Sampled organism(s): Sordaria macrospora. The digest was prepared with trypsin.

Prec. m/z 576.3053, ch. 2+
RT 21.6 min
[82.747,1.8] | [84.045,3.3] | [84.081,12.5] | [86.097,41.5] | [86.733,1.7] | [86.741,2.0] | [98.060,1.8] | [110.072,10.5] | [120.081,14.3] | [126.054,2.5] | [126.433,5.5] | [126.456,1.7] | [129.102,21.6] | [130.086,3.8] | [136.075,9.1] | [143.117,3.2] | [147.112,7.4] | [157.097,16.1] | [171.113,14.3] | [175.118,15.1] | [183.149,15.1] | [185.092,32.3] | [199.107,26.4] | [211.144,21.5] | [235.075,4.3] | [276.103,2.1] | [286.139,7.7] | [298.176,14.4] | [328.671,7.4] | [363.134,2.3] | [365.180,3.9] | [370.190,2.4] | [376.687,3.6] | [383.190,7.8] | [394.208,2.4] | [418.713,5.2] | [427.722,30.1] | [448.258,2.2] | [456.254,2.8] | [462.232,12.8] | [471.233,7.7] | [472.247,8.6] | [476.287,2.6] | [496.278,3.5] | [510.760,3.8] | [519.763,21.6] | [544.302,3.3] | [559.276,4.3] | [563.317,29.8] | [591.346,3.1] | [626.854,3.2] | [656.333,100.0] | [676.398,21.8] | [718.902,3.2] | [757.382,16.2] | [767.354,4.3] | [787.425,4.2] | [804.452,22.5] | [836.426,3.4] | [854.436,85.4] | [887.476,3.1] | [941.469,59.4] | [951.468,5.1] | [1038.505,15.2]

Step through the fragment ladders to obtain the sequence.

The precursor m/z of 576.3053 at charge 2+ translates to a neutral mass of 1150.596 Da.

y ions, from the C-terminus, starting at water plus a proton (19.018):
y1 175.118: +156.100 = R
y(n) 472.247: +297.129 = unidentified residues
y(n) 559.276: +87.029 = S
y(n) 656.333: +97.057 = P
y(n) 757.382: +101.049 = T
y(n) 854.436: +97.054 = P
y(n) 941.469: +87.033 = S
y(n) 1038.505: +97.036 = P
Beyond the last y ion, up to the whole peptide (MH+): 113.10 = L/I

b ions: N-terminus first, starting mass one proton (1.007):
b2 211.144: +210.137 = a gap (could be L/I + P, in either order)
b3 298.176: +87.032 = S
b5 496.278: +198.102 = a gap (could be P + T, in either order)

Putting the steps together: LPSPTPS{297.129}R. This is not a full sequence. Any L could be I.

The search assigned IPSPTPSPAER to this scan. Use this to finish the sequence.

Gap 297.129 -> PAE (297.132)
Total: 1150.598 Da calculated, 1150.596 Da from the precursor.

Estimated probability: 0.99
Fragment assignments: immonium E-H2O 84.045 | immonium L/I 86.097 | PS-CO internal 157.097 | PT-CO internal 171.113 | y1 175.118 | a2 183.149 | PS internal 185.092 | PT internal 199.107 | b2 211.144 | SPT internal 286.139 | b3 298.176 | y6++ 328.671 | y7-H2O++ 370.190 | PSPT internal 383.190 | y8-H2O++ 418.713 | y8++ 427.722 | y9-H2O++ 462.232 | y9++ 471.233 | y4 472.247 | b5 496.278 | y10-H2O++ 510.760 | y10++ 519.763 | y5 559.276 | y6 656.333 | y7 757.382 | y8-H2O 836.426 | y8 854.436 | y9 941.469 | y10 1038.505